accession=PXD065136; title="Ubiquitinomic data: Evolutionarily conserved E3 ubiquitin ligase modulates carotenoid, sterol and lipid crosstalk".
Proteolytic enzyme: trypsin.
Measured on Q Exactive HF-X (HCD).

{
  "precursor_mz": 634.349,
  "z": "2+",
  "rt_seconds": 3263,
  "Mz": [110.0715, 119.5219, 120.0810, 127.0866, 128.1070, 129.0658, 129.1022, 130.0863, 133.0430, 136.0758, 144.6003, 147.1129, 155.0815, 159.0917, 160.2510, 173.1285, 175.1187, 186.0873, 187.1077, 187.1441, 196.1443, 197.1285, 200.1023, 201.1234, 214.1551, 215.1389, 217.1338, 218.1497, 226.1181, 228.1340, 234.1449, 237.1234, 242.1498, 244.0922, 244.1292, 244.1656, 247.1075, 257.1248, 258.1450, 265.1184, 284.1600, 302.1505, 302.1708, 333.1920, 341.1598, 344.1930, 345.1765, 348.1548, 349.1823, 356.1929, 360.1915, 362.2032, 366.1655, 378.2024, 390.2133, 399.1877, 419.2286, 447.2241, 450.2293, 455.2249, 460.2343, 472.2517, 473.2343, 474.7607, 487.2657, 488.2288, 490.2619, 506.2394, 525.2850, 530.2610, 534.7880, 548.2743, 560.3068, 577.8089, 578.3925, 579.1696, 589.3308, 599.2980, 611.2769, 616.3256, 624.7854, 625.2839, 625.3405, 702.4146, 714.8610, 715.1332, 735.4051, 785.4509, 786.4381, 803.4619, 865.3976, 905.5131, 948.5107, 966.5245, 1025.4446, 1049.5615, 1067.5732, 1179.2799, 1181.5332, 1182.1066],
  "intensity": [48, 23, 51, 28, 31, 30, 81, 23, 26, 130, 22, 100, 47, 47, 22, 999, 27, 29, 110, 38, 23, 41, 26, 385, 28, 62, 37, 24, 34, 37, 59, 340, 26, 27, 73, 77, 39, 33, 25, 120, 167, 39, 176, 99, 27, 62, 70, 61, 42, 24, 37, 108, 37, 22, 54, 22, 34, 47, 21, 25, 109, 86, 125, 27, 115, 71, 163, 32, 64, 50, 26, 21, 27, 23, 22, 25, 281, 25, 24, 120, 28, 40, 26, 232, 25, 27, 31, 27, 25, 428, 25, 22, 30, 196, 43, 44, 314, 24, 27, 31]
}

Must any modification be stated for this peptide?
Modifications to report: none.

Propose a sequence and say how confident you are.
- SITYTLVQQSK - 0.99

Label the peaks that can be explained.
129.1022 y1-18
130.0863 y1-17
136.0758 imm. Y
147.1129 y1
173.1285 a2
187.1441 internal-IT-28
197.1285 internal-IT-18
201.1234 b2
215.1389 internal-IT
228.1340 internal-VQ
234.1449 y2
237.1234 internal-TY-28
247.1075 internal-TY-18
257.1248 internal-QQ
265.1184 internal-TY
284.1600 b3-18
302.1708 b3
344.1930 y3-18
345.1765 y3-17
348.1548 internal-TYT-18
356.1929 internal-VQQ
360.1915 internal-ITY-18
362.2032 y3
366.1655 internal-TYT
378.2024 internal-ITY
447.2241 b4-18
472.2517 y4-18
473.2343 y4-17
474.7607 y8-18^2+
490.2619 y4
525.2850 y9-18^2+
548.2743 b5-18
589.3308 y5
625.3405 parent-18^2+
702.4146 y6
785.4509 y7-18
786.4381 y7-17
803.4619 y7
948.5107 y8-18
966.5245 y8
1049.5615 y9-18
1067.5732 y9

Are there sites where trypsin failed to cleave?
Count: 0.

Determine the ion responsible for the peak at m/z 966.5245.
m/z 966.5245, ion y8, the last 8 residues (YTLVQQSK), charge 1+.